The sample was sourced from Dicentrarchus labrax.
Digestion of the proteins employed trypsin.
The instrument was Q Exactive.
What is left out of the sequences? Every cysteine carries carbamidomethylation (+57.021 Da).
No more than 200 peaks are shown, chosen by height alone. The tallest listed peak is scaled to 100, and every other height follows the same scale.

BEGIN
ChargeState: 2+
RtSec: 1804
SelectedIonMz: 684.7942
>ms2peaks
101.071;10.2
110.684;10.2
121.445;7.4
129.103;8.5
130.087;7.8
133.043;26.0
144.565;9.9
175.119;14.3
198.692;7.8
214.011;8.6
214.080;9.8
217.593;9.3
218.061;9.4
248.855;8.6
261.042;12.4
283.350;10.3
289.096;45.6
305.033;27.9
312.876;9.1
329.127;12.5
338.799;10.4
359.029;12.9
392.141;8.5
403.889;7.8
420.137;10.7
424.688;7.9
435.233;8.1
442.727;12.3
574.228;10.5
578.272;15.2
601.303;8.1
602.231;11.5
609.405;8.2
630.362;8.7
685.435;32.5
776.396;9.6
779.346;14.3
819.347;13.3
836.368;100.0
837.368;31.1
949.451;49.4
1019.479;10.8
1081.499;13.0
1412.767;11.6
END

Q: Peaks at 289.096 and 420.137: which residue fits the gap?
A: For a gap of 131.041, the match is methionine (M), with residue mass 131.040.

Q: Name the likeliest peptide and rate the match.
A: AGCMIGNSSCGVR
Match probability: 0.99

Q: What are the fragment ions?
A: 101.071 a2, 133.043 immonium C(cam), 175.119 y1, 218.061 int. GC, 289.096 b3, 392.141 a4, 420.137 b4, 578.272 y5, 779.346 y7, 819.347 y8-NH3, 836.368 y8, 837.368 y8 isotope, 949.451 y9

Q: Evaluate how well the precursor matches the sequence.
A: We calculate m/z 684.7945, so the error is -0.4 ppm.

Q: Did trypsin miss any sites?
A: None were missed.